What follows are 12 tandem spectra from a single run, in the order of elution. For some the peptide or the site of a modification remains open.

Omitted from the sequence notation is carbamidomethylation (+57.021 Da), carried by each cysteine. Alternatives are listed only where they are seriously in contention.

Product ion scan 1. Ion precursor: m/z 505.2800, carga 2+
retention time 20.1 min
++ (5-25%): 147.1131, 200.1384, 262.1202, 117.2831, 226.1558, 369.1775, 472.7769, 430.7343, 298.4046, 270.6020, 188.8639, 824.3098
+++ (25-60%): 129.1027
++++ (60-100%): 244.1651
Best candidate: KMPPAPSGPK
Reliability: 60%
Identified fragments: y1 +K (147.11), y2 +P (244.17), y1-H2O (129.10), y2-H2O (226.16)

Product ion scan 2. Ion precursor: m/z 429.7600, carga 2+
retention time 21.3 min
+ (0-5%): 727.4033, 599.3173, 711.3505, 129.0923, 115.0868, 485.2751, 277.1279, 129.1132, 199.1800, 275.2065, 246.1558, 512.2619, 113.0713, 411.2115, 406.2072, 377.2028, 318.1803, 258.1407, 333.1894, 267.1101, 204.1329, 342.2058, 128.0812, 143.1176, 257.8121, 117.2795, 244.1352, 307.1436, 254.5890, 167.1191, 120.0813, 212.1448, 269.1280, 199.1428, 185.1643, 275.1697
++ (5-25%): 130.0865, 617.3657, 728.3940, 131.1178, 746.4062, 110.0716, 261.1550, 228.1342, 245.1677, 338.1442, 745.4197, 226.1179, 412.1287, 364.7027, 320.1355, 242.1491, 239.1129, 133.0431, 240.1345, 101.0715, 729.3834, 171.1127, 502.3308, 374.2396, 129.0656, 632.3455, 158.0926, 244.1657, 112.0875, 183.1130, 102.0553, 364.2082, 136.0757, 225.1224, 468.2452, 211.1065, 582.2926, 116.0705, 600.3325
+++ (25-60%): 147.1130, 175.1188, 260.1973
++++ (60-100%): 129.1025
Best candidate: IQDKLNK
Reliability: 85%
Precursor error: +9.8 ppm
Matched intensity: 42%
Order not fixed by the main ion series: none
Identified fragments: y1 +K (147.11), y2 +N (261.16), y3 +L (374.24), y4 +K (502.33), y5 +D (617.37), y6 +Q (745.42), b2 +IQ (242.15), b4 +DK (485.28), y1-H2O (129.10), y1-NH3 (130.09), y5-NH3 (600.33), y6-H2O (727.40), y6-NH3 (728.39), y6-H2O^2 (364.21), y6-NH3^2 (364.70), b2-NH3 (225.12), b4-NH3 (468.25), imm. Q (101.07)

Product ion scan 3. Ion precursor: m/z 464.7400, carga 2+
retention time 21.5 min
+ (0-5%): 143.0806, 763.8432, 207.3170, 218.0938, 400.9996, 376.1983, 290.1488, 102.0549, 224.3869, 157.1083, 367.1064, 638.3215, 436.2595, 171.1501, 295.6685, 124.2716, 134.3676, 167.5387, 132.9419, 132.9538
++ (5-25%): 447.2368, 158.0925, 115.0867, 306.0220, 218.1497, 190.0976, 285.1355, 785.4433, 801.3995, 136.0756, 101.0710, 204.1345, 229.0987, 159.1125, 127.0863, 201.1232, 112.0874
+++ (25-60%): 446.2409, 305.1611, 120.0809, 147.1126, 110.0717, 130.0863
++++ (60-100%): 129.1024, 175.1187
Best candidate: unknown

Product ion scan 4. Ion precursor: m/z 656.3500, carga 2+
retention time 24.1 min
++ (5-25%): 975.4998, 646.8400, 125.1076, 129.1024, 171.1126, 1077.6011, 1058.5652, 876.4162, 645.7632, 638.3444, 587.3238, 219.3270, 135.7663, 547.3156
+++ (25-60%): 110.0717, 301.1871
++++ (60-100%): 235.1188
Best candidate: no confident match

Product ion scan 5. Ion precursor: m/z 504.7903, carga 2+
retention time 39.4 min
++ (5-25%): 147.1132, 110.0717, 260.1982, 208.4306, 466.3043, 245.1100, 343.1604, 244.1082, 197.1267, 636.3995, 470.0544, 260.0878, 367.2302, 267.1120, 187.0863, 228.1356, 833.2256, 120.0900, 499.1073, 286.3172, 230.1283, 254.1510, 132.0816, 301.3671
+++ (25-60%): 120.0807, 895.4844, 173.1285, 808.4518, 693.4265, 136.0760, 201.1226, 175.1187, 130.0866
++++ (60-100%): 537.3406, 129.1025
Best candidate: none found

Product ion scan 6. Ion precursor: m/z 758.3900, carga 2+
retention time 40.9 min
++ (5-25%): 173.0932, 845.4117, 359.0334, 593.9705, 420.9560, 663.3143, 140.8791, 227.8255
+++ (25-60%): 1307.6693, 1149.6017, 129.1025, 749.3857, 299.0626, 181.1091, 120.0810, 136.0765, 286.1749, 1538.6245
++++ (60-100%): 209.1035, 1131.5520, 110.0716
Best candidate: HAGTPLYLGATAGMR
Reliability: 60%
Identified fragments: y7 (663.31), y11 (1149.60), y13 +GT (1307.67), b2 +HA (209.10), a2 (181.11), parent-H2O^2 (749.39), internal AT (173.09), imm. H (110.07), imm. Y (136.08)

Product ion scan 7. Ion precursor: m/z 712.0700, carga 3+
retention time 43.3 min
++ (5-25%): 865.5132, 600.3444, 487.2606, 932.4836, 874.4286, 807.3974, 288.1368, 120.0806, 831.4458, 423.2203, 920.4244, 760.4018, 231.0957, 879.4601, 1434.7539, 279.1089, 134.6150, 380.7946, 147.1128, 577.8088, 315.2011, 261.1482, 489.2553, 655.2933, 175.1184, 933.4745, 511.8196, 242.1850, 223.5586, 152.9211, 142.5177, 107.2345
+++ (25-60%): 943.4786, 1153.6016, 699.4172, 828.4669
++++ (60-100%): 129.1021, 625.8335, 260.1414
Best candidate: no peptide assigned

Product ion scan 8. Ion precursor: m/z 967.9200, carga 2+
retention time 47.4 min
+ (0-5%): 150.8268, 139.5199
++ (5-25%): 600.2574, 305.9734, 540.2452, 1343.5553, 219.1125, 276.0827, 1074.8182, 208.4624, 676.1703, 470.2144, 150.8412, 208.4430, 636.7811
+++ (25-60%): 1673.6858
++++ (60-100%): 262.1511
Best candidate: FALSAMDMEQRDYDSR
Reliability: 90%
Precursor error: -2.3 ppm
Matched intensity: 72%
Protein's organism: Homo sapiens
Order not fixed by the main ion series: F1-A2, L3-D7, M8-D12, Y13-D14, S15-R16
Identified fragments: y2 +SR (262.15), y4 +YD (540.25), y9^2 (600.26), b2 +FA (219.11), b14 (1673.69)

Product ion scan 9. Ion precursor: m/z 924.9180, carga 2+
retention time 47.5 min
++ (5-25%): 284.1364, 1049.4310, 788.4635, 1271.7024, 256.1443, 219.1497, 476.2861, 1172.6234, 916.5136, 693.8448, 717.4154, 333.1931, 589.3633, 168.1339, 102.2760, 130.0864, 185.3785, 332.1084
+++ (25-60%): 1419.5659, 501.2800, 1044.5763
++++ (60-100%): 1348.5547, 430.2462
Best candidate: TMDDMGREIPSDAPWK
Reliability: 90%
Precursor error: +1.7 ppm
Matched intensity: 56%
Protein's organism: Homo sapiens
Order not fixed by the main ion series: T1-D4, M5-I9, P10-D12, W15-K16
Identified fragments: y2 +WK (333.19), y3 +P (430.25), y4 +A (501.28), y12^2 (693.84), b9 (1049.43), b12 +PSD (1348.55), b13 +A (1419.57), y1-NH3 (130.09)
Likely co-fragmented peptide: VFSDEVQQQAQLSTIR, charge 2, m/z 924.98; its peaks: y4 (476.29), y5 (589.36), y7 (788.46), y9 (1044.58), y11 (1271.70)

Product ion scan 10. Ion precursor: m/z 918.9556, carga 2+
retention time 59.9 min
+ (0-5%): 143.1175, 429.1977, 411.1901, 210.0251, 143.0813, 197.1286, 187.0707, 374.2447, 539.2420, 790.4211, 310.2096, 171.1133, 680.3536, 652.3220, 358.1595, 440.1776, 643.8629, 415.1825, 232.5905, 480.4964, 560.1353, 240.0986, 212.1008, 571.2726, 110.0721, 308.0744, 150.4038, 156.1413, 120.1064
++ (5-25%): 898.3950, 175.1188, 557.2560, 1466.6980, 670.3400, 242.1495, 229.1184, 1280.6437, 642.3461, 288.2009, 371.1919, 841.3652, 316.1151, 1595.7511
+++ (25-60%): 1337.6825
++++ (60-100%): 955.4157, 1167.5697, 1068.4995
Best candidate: none found

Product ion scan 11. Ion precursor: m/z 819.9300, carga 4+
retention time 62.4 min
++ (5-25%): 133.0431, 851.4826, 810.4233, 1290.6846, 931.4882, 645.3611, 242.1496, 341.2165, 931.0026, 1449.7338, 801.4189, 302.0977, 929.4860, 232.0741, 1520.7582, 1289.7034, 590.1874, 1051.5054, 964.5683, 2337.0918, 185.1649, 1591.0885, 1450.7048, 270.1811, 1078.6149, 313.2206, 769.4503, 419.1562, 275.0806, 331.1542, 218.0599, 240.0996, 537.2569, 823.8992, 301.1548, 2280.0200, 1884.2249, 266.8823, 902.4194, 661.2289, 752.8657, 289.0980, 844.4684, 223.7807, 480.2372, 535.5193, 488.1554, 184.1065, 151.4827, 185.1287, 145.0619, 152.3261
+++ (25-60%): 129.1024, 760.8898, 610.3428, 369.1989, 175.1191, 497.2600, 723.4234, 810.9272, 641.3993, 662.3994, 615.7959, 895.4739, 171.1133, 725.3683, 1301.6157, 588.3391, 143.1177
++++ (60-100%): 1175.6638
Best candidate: no reliable match
A peptide near this m/z would explain some peaks: KLVNSVAGCADDALAGLVACNPNLQLLQGHR, charge 4, m/z 819.43; its peaks: y1 (175.12), y3 (369.20), y4 (497.26), y5 (610.34), b6 (641.40), y6 (723.42), y7 (851.48), b9 (929.49), y8 (964.57), y9 (1078.61), y10 (1175.66), y11 (1289.70), b13 (1301.62), y12 (1449.73)

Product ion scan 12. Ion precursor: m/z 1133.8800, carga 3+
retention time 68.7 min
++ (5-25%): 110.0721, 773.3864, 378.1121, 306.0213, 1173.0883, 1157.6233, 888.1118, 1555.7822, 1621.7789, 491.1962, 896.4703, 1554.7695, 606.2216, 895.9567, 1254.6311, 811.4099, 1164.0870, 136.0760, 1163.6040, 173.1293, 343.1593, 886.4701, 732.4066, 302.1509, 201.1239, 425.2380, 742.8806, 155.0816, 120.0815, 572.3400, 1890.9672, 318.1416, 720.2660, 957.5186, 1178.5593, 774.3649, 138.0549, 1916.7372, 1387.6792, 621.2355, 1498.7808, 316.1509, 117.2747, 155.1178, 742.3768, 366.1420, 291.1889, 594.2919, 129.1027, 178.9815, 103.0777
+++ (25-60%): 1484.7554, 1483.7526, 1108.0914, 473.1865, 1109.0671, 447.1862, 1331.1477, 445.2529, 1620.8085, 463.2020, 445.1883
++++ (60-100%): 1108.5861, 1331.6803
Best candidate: none found

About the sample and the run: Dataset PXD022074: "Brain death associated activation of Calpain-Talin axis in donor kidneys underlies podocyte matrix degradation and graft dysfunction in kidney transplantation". The sample under study is from Homo sapiens. The study asks whether proteolytic degradation of podocyte cytoskeletal proteins in kidneys donated after brain death relates to post-transplant graft dysfunction. Pooled donor kidney biopsies from suboptimal and good outcome groups were separated by SDS-PAGE, and gel lanes were cut into slices for protein topography and migration analysis (PROTOMAP). Each pool was run in two aliquot lanes. Experimental condition: run type: fraction series; material: kidney cortex biopsy, pooled; fraction: gel slice 12. Protease for the digest: trypsin. Run on Q Exactive HF.